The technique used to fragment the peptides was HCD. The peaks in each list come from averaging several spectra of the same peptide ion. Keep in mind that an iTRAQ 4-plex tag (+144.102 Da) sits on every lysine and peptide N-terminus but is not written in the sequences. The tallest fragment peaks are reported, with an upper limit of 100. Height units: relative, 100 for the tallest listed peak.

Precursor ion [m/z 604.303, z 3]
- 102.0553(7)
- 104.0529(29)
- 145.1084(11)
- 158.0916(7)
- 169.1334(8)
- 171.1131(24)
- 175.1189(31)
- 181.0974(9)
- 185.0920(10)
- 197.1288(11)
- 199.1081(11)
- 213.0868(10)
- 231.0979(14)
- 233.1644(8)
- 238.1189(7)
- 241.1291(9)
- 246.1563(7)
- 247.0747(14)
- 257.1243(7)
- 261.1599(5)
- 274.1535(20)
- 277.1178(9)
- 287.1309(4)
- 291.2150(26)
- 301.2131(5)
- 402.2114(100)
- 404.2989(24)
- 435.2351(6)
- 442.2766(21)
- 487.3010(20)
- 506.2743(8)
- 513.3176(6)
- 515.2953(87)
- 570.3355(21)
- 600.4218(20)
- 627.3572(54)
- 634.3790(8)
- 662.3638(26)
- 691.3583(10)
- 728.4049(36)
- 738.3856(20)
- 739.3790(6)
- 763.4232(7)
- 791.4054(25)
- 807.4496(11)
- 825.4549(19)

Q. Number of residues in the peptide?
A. 15 amino acid residues.

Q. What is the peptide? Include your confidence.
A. EQIFEMPTGGAAIM[Oxidation]R
Match confidence: very high

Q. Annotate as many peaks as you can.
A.
102.0553: imm(E)
104.0529: imm(M)
145.1084: intact tag
158.0916: y1-NH3
171.1131: internal-PT-CO
175.1189: y1
181.0974: internal-PT-H2O
199.1081: internal-PT
233.1644: internal-IF-CO
246.1563: a1
257.1243: internal-GGAA
261.1599: internal-IF
274.1535: b1
277.1178: internal-FE
287.1309: internal-TGGA
402.2114: b2
435.2351: y3
442.2766: y4-CH4SO
487.3010: a3
506.2743: y4
513.3176: y5-CH4SO
515.2953: b3
570.3355: y6-CH4SO
627.3572: y7-CH4SO
662.3638: b4
691.3583: y7
728.4049: y8-CH4SO
791.4054: b5
825.4549: y9-CH4SO

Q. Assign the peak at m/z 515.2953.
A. m/z 515.2953 is due to b3, that is, the first 3 residues (EQI), charge 1+.